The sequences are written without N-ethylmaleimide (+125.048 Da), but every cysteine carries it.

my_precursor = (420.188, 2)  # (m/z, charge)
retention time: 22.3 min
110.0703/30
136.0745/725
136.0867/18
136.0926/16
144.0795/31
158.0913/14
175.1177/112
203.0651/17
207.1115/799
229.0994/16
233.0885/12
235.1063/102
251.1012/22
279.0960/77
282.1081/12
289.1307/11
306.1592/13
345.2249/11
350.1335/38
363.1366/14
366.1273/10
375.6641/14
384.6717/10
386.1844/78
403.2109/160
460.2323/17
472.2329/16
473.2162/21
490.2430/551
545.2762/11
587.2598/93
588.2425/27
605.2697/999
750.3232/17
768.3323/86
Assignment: AYDSPMR 0.99
Calculated mass: 838.3643 Da
Matched intensity: 96%
Backbone bonds with an ion: 6 of 6
Neutral mass: 838.361 Da
Order taken from the database: none
Assigned peaks: 136.0745 is immonium Y | 158.0913 is y1-NH3 | 175.1177 is y1 | 203.0651 is int(DS) | 207.1115 is a2 | 229.0994 is int(PM) | 235.1063 is b2 | 251.1012 is int(YD-CO) | 279.0960 is int(YD) | 289.1307 is y2-NH3 | 306.1592 is y2 | 350.1335 is b3 | 366.1273 is int(YDS) | 375.6641 is y6-H2O 2+ | 384.6717 is y6 2+ | 386.1844 is y3-NH3 | 403.2109 is y3 | 472.2329 is y4-H2O | 473.2162 is y4-NH3 | 490.2430 is y4 | 587.2598 is y5-H2O | 588.2425 is y5-NH3 | 605.2697 is y5 | 750.3232 is y6-H2O | 768.3323 is y6

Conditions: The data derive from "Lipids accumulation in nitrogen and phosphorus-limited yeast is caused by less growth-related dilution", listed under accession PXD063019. Species in the dataset: Yarrowia lipolytica and Rhodotorula toruloides. The peptides result from digestion with trypsin. The fragmentation method was HCD.